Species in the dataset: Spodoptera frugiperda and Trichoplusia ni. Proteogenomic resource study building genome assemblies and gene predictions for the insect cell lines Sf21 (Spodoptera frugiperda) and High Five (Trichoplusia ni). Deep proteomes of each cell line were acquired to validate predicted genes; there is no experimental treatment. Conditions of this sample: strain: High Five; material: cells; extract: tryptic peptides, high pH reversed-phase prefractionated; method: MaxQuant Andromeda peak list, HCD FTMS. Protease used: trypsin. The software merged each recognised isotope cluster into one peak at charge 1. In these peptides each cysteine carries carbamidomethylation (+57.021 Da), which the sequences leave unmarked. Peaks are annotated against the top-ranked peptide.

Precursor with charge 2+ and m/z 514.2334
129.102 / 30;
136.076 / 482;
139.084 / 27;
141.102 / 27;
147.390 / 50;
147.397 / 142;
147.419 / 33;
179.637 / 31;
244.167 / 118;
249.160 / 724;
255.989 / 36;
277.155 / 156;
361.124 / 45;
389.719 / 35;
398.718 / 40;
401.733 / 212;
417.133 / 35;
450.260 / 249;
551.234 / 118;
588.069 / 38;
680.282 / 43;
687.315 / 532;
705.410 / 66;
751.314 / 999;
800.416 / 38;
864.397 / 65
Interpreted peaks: [(244.167, "y2"), (551.234, "y4"), (680.282, "y5"), (751.314, "y6"), (864.397, "y7"), (277.155, "b2"), (129.102, "y1-H2O"), (687.315, "y6-CH4SO"), (249.160, "a2"), (136.076, "Imm-Y")]
Proposed peptide: YIAECM(ox)PK
Assignment confidence: confident, 99%
Modifications: oxidation on M6
Formula: C44H70N10O14S2
Intensity explained: 75%
Bond coverage: 5 of 7
Order not fixed by the main ion series: C5-M6, P7-K8